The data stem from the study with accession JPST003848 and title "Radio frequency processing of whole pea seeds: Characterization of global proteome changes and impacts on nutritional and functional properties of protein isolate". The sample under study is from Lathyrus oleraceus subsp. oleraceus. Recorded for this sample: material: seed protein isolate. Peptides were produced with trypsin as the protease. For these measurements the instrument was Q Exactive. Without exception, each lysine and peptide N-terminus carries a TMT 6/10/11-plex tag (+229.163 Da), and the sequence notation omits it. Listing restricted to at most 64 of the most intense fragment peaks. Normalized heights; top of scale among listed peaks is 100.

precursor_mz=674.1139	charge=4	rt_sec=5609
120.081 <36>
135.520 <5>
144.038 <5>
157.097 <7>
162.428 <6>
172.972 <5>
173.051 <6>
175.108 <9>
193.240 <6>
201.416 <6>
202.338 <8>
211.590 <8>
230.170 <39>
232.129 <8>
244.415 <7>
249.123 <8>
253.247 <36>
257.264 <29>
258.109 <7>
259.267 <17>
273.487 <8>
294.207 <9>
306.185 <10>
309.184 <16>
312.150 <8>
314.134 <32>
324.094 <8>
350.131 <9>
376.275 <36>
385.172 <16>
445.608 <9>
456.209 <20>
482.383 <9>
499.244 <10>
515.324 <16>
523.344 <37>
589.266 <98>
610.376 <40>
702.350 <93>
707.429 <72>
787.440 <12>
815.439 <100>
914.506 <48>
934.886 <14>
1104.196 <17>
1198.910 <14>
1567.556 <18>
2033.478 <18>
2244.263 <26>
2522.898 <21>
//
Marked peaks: {"376.275": "y1", "523.344": "y2", "610.376": "y3", "707.429": "y4", "589.266": "b3", "702.350": "b4", "815.439": "b5", "914.506": "b6", "787.440": "a5", "258.109": "internal DAA", "314.134": "internal PTD", "385.172": "internal PTDA", "456.209": "internal PTDAA", "120.081": "imm(F)", "230.170": "tag ion"}
Rank 1: DEDLLVLPTDAALFEDPSFK, 90%
Modifications: only the fixed ones; Calculated monoisotopic mass: 2692.4253 Da; Error: +0.4 ppm; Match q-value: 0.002; Precursor neutral mass: 2692.426 Da; Residues whose order the peaks leave open: D1-D3, L7-D16